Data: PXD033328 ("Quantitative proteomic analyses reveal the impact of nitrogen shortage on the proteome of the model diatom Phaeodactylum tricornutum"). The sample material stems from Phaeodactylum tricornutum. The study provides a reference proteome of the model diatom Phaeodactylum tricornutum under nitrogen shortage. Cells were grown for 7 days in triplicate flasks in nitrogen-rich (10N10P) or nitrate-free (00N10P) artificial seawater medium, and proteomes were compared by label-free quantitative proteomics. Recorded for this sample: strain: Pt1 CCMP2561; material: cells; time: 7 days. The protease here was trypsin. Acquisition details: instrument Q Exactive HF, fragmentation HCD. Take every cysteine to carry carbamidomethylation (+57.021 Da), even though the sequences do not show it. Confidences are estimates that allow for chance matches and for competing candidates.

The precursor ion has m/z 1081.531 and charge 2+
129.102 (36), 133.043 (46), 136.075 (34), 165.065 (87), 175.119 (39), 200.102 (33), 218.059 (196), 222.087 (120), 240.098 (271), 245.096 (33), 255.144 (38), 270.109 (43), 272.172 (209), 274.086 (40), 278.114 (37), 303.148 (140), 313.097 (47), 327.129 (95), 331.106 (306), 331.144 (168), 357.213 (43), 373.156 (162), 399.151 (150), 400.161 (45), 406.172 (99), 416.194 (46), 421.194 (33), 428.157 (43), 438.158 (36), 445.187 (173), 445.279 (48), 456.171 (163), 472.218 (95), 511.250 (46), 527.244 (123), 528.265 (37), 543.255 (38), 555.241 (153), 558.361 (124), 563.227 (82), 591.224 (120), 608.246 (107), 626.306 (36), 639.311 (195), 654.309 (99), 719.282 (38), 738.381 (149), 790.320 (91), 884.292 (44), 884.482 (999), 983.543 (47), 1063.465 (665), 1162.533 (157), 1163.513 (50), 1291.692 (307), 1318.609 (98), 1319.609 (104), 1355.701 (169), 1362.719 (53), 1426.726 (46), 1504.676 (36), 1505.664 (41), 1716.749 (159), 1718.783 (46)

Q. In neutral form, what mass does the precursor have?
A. Mass (neutral) 2161.047 Da, computed as (m/z − 1.00728) × 2.

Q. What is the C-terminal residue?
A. Lysine (K).

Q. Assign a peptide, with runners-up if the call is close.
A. CGINYQAPM(+15.99)QVPGGDLAQVK, strong

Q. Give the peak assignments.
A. 445.28 is y4 | 558.36 is y5 | 884.48 is y9 | 983.54 is y10 | 1355.70 is y13 | 1426.73 is y14 | 218.06 is b2 | 331.14 is b3 | 445.19 is b4 | 608.25 is b5 | 129.10 is y1-H2O | 357.21 is y3-NH3 | 1291.69 is y13-CH4SO | 428.16 is b4-NH3 | 591.22 is b5-NH3 | 719.28 is b6-NH3 | 790.32 is b7-NH3 | 133.04 is a1 | 303.15 is a3 | 327.13 is PGGD internal | 373.16 is PM(+15.99)Q internal | 406.17 is NYQ internal | 511.25 is PGGDLA internal | 136.08 is Y immonium

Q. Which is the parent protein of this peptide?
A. Tubulin alpha chain (PHATRDRAFT_54534, B7G0C3), residues 353 to 372.

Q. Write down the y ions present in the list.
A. y4, y5, y9, y10, y13 and y14.